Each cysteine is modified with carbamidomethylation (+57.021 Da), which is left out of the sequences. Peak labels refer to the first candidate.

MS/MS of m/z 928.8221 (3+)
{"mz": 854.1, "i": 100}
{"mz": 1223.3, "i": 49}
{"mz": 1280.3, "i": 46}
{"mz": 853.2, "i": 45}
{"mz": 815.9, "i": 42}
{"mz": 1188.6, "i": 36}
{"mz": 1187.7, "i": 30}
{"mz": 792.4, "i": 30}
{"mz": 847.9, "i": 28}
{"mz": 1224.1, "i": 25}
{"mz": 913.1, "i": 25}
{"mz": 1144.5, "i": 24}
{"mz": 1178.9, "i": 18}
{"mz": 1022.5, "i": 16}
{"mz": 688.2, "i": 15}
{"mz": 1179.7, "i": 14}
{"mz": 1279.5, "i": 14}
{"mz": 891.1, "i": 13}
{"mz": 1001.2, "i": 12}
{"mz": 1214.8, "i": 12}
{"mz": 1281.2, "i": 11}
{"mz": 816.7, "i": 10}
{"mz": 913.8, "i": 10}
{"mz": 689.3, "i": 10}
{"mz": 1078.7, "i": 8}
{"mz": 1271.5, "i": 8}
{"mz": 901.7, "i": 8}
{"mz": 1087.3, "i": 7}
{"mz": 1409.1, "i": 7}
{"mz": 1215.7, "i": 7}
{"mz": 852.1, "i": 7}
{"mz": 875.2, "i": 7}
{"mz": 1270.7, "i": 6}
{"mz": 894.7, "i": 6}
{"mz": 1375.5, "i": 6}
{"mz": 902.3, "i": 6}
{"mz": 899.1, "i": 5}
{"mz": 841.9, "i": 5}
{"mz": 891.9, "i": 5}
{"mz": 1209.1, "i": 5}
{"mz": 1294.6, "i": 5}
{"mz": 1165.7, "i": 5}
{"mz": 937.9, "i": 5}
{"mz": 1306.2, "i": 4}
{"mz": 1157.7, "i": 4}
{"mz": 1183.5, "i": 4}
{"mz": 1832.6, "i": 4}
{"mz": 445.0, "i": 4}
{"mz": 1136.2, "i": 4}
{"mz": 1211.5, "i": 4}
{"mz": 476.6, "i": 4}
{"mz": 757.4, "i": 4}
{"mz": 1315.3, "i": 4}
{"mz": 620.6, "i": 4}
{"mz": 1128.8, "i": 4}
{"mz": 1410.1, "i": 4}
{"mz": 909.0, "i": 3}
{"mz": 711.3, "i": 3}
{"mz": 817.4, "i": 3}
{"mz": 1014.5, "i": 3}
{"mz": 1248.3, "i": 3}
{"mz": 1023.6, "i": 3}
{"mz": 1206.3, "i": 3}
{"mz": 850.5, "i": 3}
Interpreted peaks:
y21 2+	1223.3
y21 3+	815.9
y20 2+	1187.7
y20 3+	792.4
y19 2+	1144.5
y20-H2O 2+ or b11-NH3	1178.9
y17 2+ or b19-H2O 2+	1022.5
y11 2+	688.2
y22 2+	1279.5
y23 3+	891.1
y15 2+	901.7
y18 2+	1087.3
y14 2+	852.1
y22-H2O 2+	1270.7
y11	1375.5
b12	1294.6
y10-NH3	1211.5
Peptide candidates:
* LIIASNENKVLVDFFETGAYDRNR | almost certain, 99%
Formula: C124H194N34O39; Monoisotopic mass: 2783.4242 Da; Error: +7.3 ppm; Intensity explained: 36%; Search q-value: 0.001; Protein match: Threonine synthase (C8U37_11926, A0A2T5IDU3); Precursor neutral mass: 2783.444 Da; Order not shown by the fragments: E7-K9, L11-V12, F14-R24

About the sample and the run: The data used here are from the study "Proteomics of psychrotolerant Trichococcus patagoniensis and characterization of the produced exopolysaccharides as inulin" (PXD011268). Source organism: Trichococcus patagoniensis. The study examines cold adaptation in the psychrotolerant bacterium Trichococcus patagoniensis, which grows best at 30 °C but can grow below 0 °C and produces exopolysaccharide in the cold. Proteomes of cells grown at 0 °C and 30 °C were compared in quadruplicate cultures. Each sample was split into 4 gel slices, and the exopolysaccharide was characterised. Sample details: strain: DSM 18806T; material: cells; treatment: growth at 30 °C; extract: French press lysate, in-gel tryptic digest; fraction: gel slice b. Enzyme: trypsin. Fragmentation was carried out by CID, with LTQ Orbitrap as the instrument. The fragment scans are low resolution (about ±0.5 m/z).